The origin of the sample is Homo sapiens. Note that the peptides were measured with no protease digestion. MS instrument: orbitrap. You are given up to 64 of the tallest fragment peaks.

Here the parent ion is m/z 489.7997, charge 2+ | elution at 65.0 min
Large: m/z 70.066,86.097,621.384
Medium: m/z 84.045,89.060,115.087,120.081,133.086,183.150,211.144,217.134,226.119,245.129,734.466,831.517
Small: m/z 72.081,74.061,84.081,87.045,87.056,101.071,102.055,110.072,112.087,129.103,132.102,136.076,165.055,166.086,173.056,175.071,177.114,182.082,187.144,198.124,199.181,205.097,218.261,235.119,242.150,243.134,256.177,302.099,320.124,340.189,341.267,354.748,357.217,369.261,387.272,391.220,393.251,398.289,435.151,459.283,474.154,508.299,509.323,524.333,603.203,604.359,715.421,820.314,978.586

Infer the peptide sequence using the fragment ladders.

With a charge of 2+, the precursor at m/z 489.7997 amounts to 977.585 Da as a neutral molecule.

y fragments, read from the C-terminus, starting with one water and one proton (19.018):
y1 132.102: +113.084 = L/I
y3 387.272: +255.170 = a gap that could be R + V
y4 524.333: +137.061 = H
y5 621.384: +97.051 = P
y6 734.466: +113.082 = L/I
y7 831.517: +97.051 = P
From the last y ion to the whole peptide (MH+): 147.08 = F

Result: FPLPH<255.170>L, incomplete where a mass is shown. Mass does not tell L from I, so L stands for either.

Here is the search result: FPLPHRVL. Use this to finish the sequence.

RV accounts for the 255.170 gap (calc. 255.170).
The peptide's calculated mass is 977.581 Da.

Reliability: 99%
Peaks accounted for: 70.066 (Imm-P), 72.081 (Imm-V), 86.097 (Imm-L/I), 110.072 (Imm-H), 112.087 (Imm-R-NH3), 120.081 (Imm-F), 132.102 (y1), 183.150 (internal PL-CO), 211.144 (internal PL), 217.134 (a2), 235.119 (internal PH), 245.129 (b2), 256.177 (internal RV), 369.261 (y3-H2O), 387.272 (y3), 391.220 (internal PHR), 524.333 (y4), 604.359 (y5-NH3), 621.384 (y5), 734.466 (y6), 831.517 (y7), 978.586 (p)